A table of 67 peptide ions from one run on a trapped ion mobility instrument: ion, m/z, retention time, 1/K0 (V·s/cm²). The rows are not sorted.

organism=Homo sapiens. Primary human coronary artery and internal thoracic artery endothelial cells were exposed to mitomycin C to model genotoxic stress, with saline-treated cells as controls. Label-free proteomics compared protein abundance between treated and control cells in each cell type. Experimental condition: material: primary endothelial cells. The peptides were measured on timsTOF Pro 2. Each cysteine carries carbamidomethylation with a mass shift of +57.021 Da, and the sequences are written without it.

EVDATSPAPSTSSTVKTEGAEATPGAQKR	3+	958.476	12.8	1.084
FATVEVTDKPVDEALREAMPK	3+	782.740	43.1	1.044
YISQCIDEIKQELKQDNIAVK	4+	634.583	44.8	0.851
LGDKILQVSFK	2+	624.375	33.9	0.956
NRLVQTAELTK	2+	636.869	14.5	0.942
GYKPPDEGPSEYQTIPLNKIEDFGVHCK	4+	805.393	40.7	0.994
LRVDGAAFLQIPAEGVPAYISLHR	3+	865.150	56.0	1.098
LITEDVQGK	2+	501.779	13.1	0.832
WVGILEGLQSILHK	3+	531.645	61.2	0.857
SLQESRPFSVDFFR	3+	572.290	45.2	0.829
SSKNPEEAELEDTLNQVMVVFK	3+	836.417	61.2	0.922
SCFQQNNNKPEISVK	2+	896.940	14.4	1.086
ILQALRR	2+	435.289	12.3	0.802
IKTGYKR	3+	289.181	5.1	0.648
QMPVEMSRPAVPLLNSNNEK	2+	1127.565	38.9	1.262
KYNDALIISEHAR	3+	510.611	17.1	0.844
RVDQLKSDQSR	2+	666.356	5.9	0.934
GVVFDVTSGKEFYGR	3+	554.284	35.4	0.820
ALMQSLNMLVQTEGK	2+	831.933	50.3	1.065
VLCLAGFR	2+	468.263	34.5	0.796
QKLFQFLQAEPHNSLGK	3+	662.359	36.2	0.924
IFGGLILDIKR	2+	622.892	49.0	0.998
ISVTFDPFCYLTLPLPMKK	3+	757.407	62.6	0.975
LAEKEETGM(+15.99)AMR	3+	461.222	7.7	0.794
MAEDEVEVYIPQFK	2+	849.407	49.4	1.111
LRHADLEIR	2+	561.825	11.7	0.905
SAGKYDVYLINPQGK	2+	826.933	27.2	1.067
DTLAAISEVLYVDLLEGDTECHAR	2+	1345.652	62.5	1.458
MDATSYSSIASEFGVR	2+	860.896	46.7	1.073
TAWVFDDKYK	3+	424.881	26.7	0.729
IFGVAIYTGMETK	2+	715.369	47.1	1.004
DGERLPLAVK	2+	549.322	22.2	0.881
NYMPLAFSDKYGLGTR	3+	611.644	41.4	0.866
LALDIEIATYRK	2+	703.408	39.1	1.023
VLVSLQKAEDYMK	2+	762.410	34.5	1.089
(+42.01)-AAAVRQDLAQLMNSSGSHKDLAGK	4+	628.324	48.5	0.866
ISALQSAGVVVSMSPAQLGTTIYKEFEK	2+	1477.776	60.9	1.501
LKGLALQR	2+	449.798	14.9	0.820
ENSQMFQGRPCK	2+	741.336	9.9	0.990
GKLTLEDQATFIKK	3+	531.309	23.0	0.811
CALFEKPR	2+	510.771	13.7	0.870
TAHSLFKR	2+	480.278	7.9	0.839
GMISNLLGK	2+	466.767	35.5	0.814
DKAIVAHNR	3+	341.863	5.5	0.700
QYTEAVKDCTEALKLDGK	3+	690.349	22.5	0.934
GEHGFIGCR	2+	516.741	10.2	0.846
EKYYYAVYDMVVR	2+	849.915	41.4	1.072
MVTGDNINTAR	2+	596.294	11.5	0.886
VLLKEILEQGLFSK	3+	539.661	54.8	0.812
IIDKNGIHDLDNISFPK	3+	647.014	35.6	0.898
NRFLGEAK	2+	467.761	9.5	0.833
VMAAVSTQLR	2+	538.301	19.6	0.867
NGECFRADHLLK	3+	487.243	18.1	0.744
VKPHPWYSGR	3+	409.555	10.0	0.800
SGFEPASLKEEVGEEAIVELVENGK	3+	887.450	55.8	1.110
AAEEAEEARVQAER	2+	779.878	8.7	1.017
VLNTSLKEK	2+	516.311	9.5	0.889
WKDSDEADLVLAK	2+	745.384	25.9	1.014
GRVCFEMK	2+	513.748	14.1	0.863
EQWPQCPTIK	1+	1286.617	23.1	1.534
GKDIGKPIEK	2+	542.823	6.7	0.877
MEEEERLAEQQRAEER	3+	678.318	10.1	0.913
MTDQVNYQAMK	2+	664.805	16.3	0.939
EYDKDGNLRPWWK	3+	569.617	26.0	0.851
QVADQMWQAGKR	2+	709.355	15.4	0.983
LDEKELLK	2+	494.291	17.2	0.843
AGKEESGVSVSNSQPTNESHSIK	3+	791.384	9.3	0.894